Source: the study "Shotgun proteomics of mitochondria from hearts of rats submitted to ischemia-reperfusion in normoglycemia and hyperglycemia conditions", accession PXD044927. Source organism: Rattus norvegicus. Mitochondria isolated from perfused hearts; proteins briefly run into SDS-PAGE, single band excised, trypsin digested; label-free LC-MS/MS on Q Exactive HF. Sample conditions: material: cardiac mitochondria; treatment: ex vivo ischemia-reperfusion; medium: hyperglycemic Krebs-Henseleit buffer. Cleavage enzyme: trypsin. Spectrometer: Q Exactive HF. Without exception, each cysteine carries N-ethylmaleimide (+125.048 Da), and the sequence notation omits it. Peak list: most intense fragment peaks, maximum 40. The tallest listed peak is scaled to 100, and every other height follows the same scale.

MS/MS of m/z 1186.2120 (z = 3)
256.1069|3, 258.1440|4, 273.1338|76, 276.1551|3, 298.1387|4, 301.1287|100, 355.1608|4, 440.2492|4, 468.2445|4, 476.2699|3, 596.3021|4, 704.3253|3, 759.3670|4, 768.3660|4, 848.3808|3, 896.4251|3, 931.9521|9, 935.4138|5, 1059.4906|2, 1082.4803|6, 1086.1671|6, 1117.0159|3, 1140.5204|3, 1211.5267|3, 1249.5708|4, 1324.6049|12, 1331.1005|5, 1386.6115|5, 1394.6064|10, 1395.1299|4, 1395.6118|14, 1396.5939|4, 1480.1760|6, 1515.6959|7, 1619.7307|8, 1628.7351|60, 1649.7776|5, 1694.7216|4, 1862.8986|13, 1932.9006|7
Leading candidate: HYPEAGIQYSSSTTGDGRPLDIEFSGSCSLEK
How sure: 99%
PTMs: only the fixed ones; Calculated monoisotopic mass: 3555.6100 Da; Error: +1.2 ppm; Share of listed intensity explained: 89%; Bond coverage: 17 of 31; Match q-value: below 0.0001; Precursor neutral mass: 3555.614 Da
Explained peaks: 276.1551 y2; 476.2699 y4; 704.3253 y5; 848.3808 y7; 935.4138 y8; 1082.4803 y9; 1211.5267 y10; 1324.6049 y11; 1649.7776 y14; 1862.8986 y16; 931.9521 y16²⁺; 1249.5708 y23²⁺; 1331.1005 y24²⁺; 1395.1299 y25²⁺; 1480.1760 y27²⁺; 1515.6959 y28²⁺; 1628.7351 y30²⁺; 1086.1671 y30³⁺; 1140.5204 y31³⁺; 301.1287 b2; 768.3660 b7; 896.4251 b8; 1059.4906 b9; 1694.7216 b16; 1117.0159 b21²⁺; 258.1440 y2-H2O; 1386.6115 y25-NH3²⁺; 1619.7307 y30-H2O²⁺; 273.1338 a2; 298.1387 int(PEA); 355.1608 int(PEAG); 468.2445 int(PEAGI); 596.3021 int(PEAGIQ)